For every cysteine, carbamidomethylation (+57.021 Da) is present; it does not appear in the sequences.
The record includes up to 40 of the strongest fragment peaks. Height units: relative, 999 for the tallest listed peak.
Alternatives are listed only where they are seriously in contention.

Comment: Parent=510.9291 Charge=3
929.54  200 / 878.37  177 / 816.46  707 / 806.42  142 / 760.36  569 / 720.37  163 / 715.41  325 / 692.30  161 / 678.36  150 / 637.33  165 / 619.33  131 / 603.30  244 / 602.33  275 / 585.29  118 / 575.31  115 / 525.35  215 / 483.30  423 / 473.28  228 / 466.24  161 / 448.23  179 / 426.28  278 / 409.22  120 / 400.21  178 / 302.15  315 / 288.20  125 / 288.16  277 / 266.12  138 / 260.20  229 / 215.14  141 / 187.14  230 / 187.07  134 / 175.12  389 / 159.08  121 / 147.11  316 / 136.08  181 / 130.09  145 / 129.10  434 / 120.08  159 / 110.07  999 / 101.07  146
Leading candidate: RVAVVQGECDELR
How sure: 99%
Error: +2.2 ppm
Matched intensity: 17%
Backbone bonds with an ion: 6 of 12
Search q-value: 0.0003
Observed mass: 1529.765 Da
Order not shown by the fragments: R1-V4, G7-E8, C9-E11
Labelled peaks:
929.54  200 = unknown / 878.37  177 = y7+ / 816.46  707 = unknown / 806.42  142 = unknown / 760.36  569 = unknown / 720.37  163 = unknown / 715.41  325 = unknown / 692.30  161 = y5+ / 678.36  150 = unknown / 637.33  165 = unknown / 619.33  131 = unknown / 603.30  244 = unknown / 602.33  275 = unknown / 585.29  118 = unknown / 575.31  115 = unknown / 525.35  215 = b5+ / 483.30  423 = unknown / 473.28  228 = unknown / 466.24  161 = unknown / 448.23  179 = unknown / 426.28  278 = b4+ / 409.22  120 = unknown / 400.21  178 = unknown / 302.15  315 = unknown / 288.20  125 = y2+ / 288.16  277 = unknown / 266.12  138 = unknown / 260.20  229 = unknown / 215.14  141 = unknown / 187.14  230 = unknown / 187.07  134 = unknown / 175.12  389 = y1+ / 159.08  121 = unknown / 147.11  316 = unknown / 136.08  181 = unknown / 130.09  145 = unknown / 129.10  434 = unknown / 120.08  159 = b2-NH3++ / 110.07  999 = unknown / 101.07  146 = immonium Q
Apparently also in the isolation window: HQVTHITLEQGIR, charge 3, m/z 511.28; its peaks: b2+ 266.12, y4+ 473.28, y5+ 602.33, b5+ 603.30, y6+ 715.41, y7+ 816.46, y8+ 929.54

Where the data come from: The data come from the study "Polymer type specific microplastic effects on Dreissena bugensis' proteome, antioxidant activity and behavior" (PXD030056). The sample was sourced from Dreissena rostriformis bugensis. Conditions of this sample: material: digestive gland. Proteolytic enzyme: trypsin. MS used: Q Exactive HF-X.